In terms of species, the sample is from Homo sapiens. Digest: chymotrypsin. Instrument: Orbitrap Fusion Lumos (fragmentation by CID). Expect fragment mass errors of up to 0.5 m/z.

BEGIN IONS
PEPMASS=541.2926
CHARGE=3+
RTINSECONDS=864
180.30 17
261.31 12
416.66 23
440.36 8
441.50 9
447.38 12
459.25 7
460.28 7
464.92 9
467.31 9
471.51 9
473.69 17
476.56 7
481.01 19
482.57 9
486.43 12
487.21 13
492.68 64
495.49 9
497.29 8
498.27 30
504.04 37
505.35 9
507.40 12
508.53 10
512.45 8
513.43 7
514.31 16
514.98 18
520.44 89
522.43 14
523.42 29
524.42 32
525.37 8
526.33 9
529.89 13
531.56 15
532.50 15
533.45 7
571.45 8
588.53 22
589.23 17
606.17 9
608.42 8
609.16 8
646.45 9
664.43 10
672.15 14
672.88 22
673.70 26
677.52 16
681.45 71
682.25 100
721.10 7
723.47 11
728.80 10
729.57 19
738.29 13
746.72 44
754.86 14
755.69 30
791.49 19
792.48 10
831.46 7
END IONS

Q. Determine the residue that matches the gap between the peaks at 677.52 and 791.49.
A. Gap: 113.97 | Match: asparagine (N) | Residue mass: 114.04

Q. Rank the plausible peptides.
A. IM[Oxidation]ADKQKNGIKVNF
How sure: 0.99
Other possibilities: -

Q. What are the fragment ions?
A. 507.40 (y4); 677.52 (y6); 791.49 (y7); 524.42 (y9^2+); 588.53 (y10^2+); 681.45 (y12^2+); 754.86 (y13^2+); 504.04 (y13^3+); 261.31 (b2); 447.38 (b4); 831.46 (b7); 672.15 (b12^2+); 792.48 (y7 M+1)

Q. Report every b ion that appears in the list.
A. b2, b4, b7 and b12.

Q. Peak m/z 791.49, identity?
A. The signal at m/z 791.49 corresponds to y7, namely the last 7 residues (NGIKVNF), charge 1+.